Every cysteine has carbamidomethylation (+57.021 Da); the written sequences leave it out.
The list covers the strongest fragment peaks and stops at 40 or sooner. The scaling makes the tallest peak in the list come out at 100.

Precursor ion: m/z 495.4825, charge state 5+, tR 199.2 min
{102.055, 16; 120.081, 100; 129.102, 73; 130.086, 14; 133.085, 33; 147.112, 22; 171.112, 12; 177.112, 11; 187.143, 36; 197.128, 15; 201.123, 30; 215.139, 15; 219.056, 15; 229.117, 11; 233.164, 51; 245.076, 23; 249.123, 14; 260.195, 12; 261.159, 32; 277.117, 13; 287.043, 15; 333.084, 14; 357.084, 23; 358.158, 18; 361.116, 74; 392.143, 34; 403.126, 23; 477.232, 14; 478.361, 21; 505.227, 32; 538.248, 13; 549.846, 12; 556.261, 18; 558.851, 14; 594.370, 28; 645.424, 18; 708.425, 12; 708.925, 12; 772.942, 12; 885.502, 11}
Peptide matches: {"IFEDIPTLEDLAETLKKEKLK": "90%"}
PTMs: none; Formula: C113H189N25O36; Calculated mass: 2472.3727 Da; Precursor error: +1.4 ppm; Share of listed intensity explained: 56%; Source protein: Gamma-interferon-inducible protein 16 (IFI16, Q16666); Protein positions: 68-88; Taxon: Homo sapiens; Observed mass: 2472.376 Da
Peak assignments: 147.112: y1 +K, 260.195: y2 +L, 645.424: y5 +KEK, 558.851: y9(2+), 594.370: y10(2+) +A, 708.425: y12(2+) +DL, 772.942: y13(2+) +E, 261.159: b2 +IF, 505.227: b4 +ED, 129.102: y1-H2O, 130.086: y1-NH3, 549.846: y9-H2O(2+), 233.164: a2, 477.232: a4, 358.158: internal EDI, 392.143: internal FED, 556.261: internal PTLED, 102.055: E immonium, 120.081: F immonium, 708.925: y12(2+) 13C

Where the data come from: Taxonomy: Homo sapiens. Sample details: material: peripheral blood mononuclear cells; treatment: inflammatory stimulation; extract: nuclear proteins; method: Q Exactive LC-MS/MS. Proteolytic enzyme: trypsin. Fragmentation by HCD.